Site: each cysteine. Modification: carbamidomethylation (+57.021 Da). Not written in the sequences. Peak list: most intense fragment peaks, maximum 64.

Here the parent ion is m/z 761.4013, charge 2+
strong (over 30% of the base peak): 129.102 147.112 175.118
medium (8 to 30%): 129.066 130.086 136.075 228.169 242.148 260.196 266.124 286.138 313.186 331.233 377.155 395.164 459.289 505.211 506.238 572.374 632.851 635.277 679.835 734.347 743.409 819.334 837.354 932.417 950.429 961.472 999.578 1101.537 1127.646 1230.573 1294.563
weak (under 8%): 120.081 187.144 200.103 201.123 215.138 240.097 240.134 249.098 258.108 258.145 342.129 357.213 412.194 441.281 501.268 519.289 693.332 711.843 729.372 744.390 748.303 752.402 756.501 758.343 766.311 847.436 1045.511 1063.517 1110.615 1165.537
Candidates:
#1 EQHQNEALLQAIK (very strong, 99%)
Formula: C65H108N20O22 | Precursor error: -4.4 ppm | Bond coverage: 10 of 12 | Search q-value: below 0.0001 | Source protein: Tetratricopeptide repeat protein 4 (Ttc4, Q8R3H9) | Taxon: Mus musculus | Neutral mass: 1520.788 Da | Residues whose order the peaks leave open: E1-Q2, N5-E6
Fragment annotation: 147.112 is y1, 260.196 is y2, 331.233 is y3, 459.289 is y4, 572.374 is y5, 756.501 is y7, 999.578 is y9, 1127.646 is y10, 632.851 is y11++, 258.108 is b2, 395.164 is b3, 766.311 is b6, 837.354 is b7, 950.429 is b8, 1063.517 is b9, 129.102 is y1-H2O, 130.086 is y1-NH3, 441.281 is y4-H2O, 1110.615 is y10-NH3, 240.097 is b2-H2O, 377.155 is b3-H2O, 505.211 is b4-H2O, 748.303 is b6-H2O, 819.334 is b7-H2O, 932.417 is b8-H2O, 1045.511 is b9-H2O, 679.835 is b12-NH3++, 752.402 is parent-H2O++, 313.186 is int(LQA)

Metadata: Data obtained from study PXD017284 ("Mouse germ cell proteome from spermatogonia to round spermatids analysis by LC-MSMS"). Biological source: Mus musculus. Proteolytic enzyme: trypsin. Acquisition: HCD on Q Exactive HF.